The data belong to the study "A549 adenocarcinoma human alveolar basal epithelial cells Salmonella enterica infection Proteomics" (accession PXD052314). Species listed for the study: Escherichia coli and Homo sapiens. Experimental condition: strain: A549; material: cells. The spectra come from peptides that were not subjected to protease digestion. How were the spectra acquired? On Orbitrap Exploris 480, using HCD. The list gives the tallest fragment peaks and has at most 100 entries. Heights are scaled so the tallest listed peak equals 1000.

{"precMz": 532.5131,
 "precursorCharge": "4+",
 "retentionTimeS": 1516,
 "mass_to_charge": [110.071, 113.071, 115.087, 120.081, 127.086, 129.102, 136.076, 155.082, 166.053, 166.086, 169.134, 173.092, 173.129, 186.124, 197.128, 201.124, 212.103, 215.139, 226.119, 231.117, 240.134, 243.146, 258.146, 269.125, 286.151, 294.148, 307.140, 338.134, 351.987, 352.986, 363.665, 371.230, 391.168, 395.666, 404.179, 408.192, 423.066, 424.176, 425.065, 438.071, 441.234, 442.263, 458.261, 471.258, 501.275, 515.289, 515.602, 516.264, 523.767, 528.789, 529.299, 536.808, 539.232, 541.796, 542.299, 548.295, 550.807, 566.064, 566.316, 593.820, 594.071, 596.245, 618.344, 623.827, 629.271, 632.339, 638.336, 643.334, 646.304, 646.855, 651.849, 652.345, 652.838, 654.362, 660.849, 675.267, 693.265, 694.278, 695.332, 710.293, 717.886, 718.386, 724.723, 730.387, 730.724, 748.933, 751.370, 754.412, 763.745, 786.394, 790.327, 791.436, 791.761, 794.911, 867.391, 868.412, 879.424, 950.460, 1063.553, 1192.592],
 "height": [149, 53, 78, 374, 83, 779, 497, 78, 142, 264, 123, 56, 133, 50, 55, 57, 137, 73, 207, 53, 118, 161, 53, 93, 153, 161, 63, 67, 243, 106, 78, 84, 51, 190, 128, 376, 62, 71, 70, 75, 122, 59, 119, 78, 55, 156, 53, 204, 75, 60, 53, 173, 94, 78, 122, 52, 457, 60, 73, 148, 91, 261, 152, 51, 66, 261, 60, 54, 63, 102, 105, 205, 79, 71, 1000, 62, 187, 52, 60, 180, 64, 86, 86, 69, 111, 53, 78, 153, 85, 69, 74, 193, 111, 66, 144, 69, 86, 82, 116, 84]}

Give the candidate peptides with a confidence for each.
KELAQTTRTAYGPNGMNKM[Oxidation]
Match probability: 99%

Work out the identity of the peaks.
166.05 y1
294.15 y2
408.19 y3
539.23 y4
710.29 y6
404.18 y7^2+
258.15 b2
371.23 b3
442.26 b4
515.29 b9^2+
550.81 b10^2+
632.34 b11^2+
660.85 b12^2+
794.91 b15^2+
391.17 y3-NH3
693.27 y6-NH3
790.33 y7-NH3
395.67 y7-NH3^2+
424.18 y8-NH3^2+
240.13 b2-H2O
754.41 b7-H2O
541.80 b10-H2O^2+
542.30 b10-NH3^2+
623.83 b11-NH3^2+
651.85 b12-H2O^2+
786.39 b15-NH3^2+
127.09 GP-CO internal
155.08 GP internal
173.09 TA internal
212.10 PN internal
243.15 NK internal
269.13 GPN internal
136.08 imm(Y)